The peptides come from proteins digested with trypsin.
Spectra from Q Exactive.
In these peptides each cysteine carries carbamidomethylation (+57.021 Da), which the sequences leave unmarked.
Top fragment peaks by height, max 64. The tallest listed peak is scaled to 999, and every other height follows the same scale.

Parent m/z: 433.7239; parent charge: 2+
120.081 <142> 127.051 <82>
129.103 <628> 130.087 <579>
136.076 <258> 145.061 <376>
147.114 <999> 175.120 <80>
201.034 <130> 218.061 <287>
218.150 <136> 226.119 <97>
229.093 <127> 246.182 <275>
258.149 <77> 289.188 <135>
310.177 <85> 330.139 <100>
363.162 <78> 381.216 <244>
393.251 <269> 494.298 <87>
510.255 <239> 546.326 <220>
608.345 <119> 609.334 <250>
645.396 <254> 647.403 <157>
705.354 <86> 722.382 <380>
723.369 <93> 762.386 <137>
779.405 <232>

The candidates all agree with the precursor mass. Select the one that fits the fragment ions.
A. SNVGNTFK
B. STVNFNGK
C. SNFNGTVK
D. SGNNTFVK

D = SGNNTFVK. Matched fragment ions of the b and y series: 2 for A, 2 for B, 3 for C and 8 for D.

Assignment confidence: near certain, 99%
Annotated peaks: 147.114 -> y1+, 246.182 -> y2+, 393.251 -> y3+, 494.298 -> y4+, 608.345 -> y5+, 722.382 -> y6+, 779.405 -> y7+, 145.061 -> b2+, 129.103 -> y1-H2O+, 130.087 -> y1-NH3+, 705.354 -> y6-NH3+, 762.386 -> y7-NH3+, 127.051 -> b2-H2O+, 229.093 -> int(NN), 330.139 -> int(NNT), 120.081 -> immonium F